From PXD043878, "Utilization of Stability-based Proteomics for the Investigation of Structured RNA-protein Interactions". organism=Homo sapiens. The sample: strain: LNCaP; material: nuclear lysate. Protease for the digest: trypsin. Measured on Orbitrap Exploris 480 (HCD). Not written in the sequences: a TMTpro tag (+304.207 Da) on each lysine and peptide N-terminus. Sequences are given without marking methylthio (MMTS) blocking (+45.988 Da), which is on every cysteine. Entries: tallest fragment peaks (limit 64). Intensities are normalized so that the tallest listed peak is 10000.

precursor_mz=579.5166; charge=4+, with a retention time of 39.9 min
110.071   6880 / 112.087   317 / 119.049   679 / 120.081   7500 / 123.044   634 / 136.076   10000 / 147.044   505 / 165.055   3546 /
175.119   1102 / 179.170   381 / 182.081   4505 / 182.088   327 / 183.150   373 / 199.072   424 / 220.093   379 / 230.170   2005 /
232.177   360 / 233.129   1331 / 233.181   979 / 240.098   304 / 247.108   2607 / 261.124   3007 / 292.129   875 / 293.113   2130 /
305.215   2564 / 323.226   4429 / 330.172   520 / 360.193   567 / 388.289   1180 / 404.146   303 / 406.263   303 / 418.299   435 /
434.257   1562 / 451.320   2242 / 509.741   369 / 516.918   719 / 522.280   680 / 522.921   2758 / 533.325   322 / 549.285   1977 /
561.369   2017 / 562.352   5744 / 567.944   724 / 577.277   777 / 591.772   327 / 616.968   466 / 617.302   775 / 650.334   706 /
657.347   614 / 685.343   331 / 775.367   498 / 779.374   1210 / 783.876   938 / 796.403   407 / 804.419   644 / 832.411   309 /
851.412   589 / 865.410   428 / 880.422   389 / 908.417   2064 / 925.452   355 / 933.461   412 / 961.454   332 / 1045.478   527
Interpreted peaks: 136.076 imm Y, 120.081 imm F, 110.071 imm H, 182.081 y1, 522.921 b10^3, 305.215 tag ion, 293.113 y2-NH3, 908.417 b5, 549.285 b2, 434.257 b1, 779.374 b4, 783.876 b10^2, 292.129 y2-H2O, 577.277 b11^3, 650.334 b3, 522.280 int. HLRD, 1045.478 b6, 775.367 b10-NH3^2, 865.410 b11^2, 880.422 a5, 591.772 b7^2, 112.087 imm R-NH3, 406.263 a1
Top candidate: EDTEEHHLRDYFEQY - secure, 99%
Mods: only the fixed ones; Chemical formula: C96[13C]7H144N24[15N]2O35; Precursor error: -3.9 ppm; Matched intensity: 53%; Bond coverage: 10 of 14; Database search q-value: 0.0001; Precursor neutral mass: 2314.037 Da; Peptide ends: one end was not made by the enzyme; Stretches of unproven order: L8-D10, F12-Q14